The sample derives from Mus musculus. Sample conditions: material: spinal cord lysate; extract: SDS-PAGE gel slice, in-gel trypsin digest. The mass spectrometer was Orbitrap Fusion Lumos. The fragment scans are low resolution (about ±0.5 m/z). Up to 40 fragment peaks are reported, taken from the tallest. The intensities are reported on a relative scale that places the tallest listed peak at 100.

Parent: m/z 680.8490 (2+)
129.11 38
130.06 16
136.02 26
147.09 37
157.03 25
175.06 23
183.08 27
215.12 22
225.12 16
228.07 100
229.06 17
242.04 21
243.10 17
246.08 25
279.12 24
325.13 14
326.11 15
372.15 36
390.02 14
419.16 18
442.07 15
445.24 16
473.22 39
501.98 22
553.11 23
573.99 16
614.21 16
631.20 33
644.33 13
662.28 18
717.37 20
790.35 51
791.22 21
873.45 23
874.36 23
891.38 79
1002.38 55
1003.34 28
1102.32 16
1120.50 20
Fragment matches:
m/z 129.11: y1-H2O
m/z 136.02: imm(Y)
m/z 147.09: y1
m/z 228.07: y2-H2O
m/z 246.08: y2
m/z 372.15: b4
m/z 445.24: a5
m/z 473.22: b5
m/z 790.35: y7-H3PO4
m/z 791.22: y7-H3PO4 iso1
m/z 874.36: b8
m/z 891.38: y8-H3PO4
m/z 1002.38: b9
m/z 1003.34: b9 iso1
Rank 1: NSLGTAYS[Phospho]KLVK - moderate; NSLGT[Phospho]AYSKLVK - very weak
Same sequence; the site is what is uncertain.
Neutral mass: 1359.683 Da